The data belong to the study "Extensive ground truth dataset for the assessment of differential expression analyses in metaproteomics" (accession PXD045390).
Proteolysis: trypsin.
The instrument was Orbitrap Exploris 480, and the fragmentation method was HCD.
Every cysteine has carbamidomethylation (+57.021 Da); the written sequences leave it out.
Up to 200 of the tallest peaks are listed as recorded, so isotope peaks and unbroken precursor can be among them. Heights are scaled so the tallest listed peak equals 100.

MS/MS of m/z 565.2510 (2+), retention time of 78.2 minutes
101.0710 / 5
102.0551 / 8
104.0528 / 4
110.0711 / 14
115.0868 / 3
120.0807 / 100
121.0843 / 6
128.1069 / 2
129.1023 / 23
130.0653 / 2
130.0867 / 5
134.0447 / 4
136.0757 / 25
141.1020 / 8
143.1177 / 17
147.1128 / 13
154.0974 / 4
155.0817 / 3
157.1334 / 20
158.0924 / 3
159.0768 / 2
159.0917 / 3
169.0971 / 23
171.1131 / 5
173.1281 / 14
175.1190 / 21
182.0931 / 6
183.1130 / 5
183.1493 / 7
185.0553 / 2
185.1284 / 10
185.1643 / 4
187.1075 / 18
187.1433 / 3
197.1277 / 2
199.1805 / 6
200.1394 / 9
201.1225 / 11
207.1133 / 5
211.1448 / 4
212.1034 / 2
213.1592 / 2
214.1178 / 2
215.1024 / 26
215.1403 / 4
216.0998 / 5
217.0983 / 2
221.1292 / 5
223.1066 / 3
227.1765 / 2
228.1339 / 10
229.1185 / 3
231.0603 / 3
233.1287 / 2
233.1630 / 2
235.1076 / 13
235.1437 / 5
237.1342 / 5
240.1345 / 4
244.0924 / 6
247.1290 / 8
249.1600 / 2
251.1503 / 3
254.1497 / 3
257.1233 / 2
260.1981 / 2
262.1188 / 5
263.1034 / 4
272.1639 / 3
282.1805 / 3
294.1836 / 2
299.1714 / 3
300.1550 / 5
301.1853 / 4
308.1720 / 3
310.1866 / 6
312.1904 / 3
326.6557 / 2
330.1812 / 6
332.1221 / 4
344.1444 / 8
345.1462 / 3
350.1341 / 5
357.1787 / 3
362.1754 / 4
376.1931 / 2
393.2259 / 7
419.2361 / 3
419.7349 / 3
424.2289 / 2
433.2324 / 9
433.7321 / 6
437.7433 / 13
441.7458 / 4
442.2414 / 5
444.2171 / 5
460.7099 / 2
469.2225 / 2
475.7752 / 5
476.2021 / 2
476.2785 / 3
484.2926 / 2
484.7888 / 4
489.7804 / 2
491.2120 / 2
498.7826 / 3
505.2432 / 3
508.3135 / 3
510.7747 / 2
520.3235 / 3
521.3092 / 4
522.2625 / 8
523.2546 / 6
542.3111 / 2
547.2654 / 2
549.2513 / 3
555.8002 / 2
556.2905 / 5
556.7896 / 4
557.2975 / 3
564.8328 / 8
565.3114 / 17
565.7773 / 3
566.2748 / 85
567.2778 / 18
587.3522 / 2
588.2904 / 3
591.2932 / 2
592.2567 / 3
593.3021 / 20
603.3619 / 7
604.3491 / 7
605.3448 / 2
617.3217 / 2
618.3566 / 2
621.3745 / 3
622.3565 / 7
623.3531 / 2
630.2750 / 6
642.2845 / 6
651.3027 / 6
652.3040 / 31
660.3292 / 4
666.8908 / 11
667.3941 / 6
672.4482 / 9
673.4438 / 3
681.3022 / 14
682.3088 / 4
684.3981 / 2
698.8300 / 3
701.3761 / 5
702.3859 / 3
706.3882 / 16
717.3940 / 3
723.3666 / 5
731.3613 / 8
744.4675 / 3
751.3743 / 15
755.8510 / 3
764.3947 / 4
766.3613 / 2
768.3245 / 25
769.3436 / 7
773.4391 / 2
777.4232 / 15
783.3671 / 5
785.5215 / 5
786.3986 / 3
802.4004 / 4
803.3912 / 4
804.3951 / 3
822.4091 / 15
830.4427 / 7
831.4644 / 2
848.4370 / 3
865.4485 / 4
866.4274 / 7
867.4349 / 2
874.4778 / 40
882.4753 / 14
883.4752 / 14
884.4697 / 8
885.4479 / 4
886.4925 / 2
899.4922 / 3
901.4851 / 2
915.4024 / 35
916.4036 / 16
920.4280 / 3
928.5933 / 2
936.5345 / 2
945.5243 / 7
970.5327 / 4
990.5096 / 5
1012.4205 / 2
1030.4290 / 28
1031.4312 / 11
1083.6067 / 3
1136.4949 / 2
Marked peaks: y1+ = 175.1190, y3+ = 469.2225, y5+ = 681.3022, y7+ = 915.4024, y8+ = 1030.4290, b2+ = 215.1024, y1-NH3+ = 158.0924, y4-NH3+ = 549.2513, y8-H2O+ = 1012.4205, a2+ = 187.1075, int DFS-H2O = 332.1221, int DFS = 350.1341, M immonium = 104.0528, F immonium = 120.0807, Y immonium = 136.0757, F immonium M+1 = 121.0843, y5+ M+1 = 682.3088, y7+ M+1 = 916.4036, y8+ M+1 = 1031.4312
Candidate sequences:
1. VDFSDPYMR, probability 0.98
Mods: none
Formula: C50H72N12O16S
Calculated mass: 1128.4910 Da
Matched intensity: 22%
Bonds covered: 5 of 8
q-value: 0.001
Probably co-isolated: VHASQEVAPALAEAFR (3+, m/z 565.96): b2+ = 237.1342, b3+ = 308.1720, y3+ = 393.2259, y5+ = 593.3021, b6+ = 652.3040, y6+ = 706.3882, b7+ = 751.3743, y7+ = 777.4232, b8+ = 822.4091, y8+ = 874.4778